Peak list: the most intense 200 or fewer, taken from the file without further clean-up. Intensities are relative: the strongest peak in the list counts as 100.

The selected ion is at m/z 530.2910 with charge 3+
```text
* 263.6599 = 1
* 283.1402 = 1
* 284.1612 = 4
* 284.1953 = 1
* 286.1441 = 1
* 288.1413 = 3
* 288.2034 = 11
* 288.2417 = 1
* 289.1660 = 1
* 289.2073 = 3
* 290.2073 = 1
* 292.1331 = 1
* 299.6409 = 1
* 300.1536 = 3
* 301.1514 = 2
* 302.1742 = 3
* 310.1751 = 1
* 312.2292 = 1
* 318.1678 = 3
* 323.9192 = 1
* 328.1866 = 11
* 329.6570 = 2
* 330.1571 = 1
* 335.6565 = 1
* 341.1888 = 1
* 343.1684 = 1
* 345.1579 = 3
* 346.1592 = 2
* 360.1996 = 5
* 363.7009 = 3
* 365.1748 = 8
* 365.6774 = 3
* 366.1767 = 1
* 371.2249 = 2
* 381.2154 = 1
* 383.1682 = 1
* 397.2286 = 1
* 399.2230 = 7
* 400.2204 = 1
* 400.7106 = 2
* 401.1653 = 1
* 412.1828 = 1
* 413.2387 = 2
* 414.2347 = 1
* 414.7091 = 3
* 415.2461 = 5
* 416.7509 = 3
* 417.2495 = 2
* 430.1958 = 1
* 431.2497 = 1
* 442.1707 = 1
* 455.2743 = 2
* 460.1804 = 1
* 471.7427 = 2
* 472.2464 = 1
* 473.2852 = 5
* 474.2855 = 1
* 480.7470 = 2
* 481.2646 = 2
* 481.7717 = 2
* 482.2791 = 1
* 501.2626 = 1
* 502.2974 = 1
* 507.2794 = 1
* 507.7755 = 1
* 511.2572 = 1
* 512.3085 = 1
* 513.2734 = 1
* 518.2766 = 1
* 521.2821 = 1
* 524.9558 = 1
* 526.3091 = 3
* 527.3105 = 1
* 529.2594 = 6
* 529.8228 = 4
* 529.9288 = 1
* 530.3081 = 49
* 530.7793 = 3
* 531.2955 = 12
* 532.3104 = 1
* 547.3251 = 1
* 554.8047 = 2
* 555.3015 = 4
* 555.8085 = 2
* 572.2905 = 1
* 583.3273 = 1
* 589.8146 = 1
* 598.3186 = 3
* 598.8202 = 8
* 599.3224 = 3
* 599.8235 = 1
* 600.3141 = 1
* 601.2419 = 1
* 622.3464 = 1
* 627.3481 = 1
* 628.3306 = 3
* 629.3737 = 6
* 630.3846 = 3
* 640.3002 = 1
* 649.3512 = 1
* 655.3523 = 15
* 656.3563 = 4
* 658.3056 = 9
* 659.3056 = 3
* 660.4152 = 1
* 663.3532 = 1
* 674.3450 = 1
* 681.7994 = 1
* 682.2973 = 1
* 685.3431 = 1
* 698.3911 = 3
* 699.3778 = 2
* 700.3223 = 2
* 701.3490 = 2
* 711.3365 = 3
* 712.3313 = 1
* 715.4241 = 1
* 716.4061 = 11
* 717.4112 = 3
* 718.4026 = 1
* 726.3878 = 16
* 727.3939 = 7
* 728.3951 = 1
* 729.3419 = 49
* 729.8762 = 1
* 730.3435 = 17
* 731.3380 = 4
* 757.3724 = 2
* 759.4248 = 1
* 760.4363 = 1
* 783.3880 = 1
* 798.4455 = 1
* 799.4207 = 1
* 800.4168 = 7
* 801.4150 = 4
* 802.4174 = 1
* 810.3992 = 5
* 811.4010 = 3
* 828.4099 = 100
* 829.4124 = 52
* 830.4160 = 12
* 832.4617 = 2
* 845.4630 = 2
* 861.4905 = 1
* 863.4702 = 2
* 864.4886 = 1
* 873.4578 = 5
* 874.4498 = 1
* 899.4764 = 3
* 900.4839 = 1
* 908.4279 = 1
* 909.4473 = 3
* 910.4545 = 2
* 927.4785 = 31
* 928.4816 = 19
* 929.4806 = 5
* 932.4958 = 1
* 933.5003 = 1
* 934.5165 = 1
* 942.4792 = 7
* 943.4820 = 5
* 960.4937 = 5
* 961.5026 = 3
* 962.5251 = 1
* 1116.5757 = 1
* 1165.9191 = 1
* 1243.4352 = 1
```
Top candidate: RINAAEAFSVGLANR 99%
Chemical formula: C68H113N23O21
Calculated mass: 1587.8481 Da
Mass error: +1.9 ppm
Bond coverage: 9 of 14
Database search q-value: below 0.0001
Stretches of unproven order: R1-A4, V10-G11, N14-R15
Assigned peaks: 263.6599: b5++; 289.1660: y2; 328.1866: b6++; 343.1684: y3-NH3; 360.1996: y3; 363.7009: b7++; 455.2743: b4; 471.7427: b9-H2O++; 472.2464: b9-H2O++ 13C; 473.2852: y4; 474.2855: y4 13C; 480.7470: b9++; 513.2734: y5-NH3; 521.2821: b10-H2O++; 526.3091: b5; 527.3105: b5 13C; 629.3737: y6; 655.3523: b6; 656.3563: b6 13C; 698.3911: y7-H2O; 699.3778: y7-NH3; 716.4061: y7; 717.4112: y7 13C; 726.3878: b7; 727.3939: b7 13C; 728.3951: b7 13C2; 845.4630: y8-H2O; 863.4702: y8; 873.4578: b8; 932.4958: a9; 933.5003: a9 13C; 934.5165: y9; 942.4792: b9-H2O; 943.4820: b9-H2O 13C; 960.4937: b9; 961.5026: b9 13C; 1116.5757: b11

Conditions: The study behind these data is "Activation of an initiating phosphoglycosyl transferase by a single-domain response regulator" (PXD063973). The sample originates from Myxococcus xanthus DK 1622. Conditions of this sample: strain: DK1622 background; material: cells. Protein digestion was performed with trypsin. The spectra come from Orbitrap Exploris 480, and fragmentation was by HCD.